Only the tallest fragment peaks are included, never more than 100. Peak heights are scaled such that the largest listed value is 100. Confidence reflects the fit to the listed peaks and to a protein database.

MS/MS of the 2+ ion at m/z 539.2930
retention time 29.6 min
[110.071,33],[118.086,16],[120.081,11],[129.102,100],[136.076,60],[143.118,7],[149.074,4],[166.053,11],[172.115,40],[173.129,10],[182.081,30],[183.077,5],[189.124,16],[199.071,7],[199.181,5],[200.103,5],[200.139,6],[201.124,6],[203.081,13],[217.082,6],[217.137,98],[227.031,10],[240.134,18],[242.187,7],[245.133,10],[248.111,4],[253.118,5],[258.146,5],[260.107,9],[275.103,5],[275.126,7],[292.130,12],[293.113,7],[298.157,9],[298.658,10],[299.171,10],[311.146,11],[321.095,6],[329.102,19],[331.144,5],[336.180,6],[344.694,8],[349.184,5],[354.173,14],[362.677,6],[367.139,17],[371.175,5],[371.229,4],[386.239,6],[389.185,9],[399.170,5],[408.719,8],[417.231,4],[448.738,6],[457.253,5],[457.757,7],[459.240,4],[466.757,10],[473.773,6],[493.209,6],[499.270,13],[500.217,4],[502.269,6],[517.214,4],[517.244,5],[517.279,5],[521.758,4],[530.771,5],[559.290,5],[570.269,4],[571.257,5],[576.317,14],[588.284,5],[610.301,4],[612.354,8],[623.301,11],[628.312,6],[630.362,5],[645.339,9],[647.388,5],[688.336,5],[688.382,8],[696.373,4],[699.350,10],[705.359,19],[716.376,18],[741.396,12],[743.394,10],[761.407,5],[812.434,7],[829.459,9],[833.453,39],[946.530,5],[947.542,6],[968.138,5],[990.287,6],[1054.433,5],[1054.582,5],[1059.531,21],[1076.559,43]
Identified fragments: 118.086 y1 +V, 189.124 y2 +A, 576.317 y5 +KMQ, 705.359 y6 +E, 833.453 y7 +K, 417.231 y7(2+), 946.530 y8 +L, 473.773 y8(2+), 245.133 b2 +ML, 502.269 b4 +KE, 630.362 b5 +K, 761.407 b6 +M, 299.171 y3-18, 559.290 y5-17, 688.336 y6-17, 408.719 y7-17(2+), 612.354 b5-18, 743.394 b6-18, 217.137 a2, 331.144 internal MQA, 371.175 internal EKM-18, 371.229 internal LKE, 386.239 internal KEK, 389.185 internal EKM, 459.240 internal KMQA, 517.244 internal EKMQ, 517.279 internal KEKM
Possible peptides: {"MLKEKMQAV": "near certain, 99%"}
Theoretical neutral mass: 1076.5722 Da
Explained intensity: 28%
Cleavages seen: 8 of 8
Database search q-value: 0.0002
From protein: Plectin (PLEC, Q15149)
Observed mass: 1076.571 Da
Order not fixed by the main ion series: none

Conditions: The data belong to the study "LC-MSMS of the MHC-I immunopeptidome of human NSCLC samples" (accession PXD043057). The sample material stems from Homo sapiens. Sample details: material: lung tumor tissue; clinical group: non-small cell lung carcinoma; extract: MHC class I immunoprecipitation (W6/32), eluted peptides. Digestion protocol: none (no protease). Source instrument: orbitrap.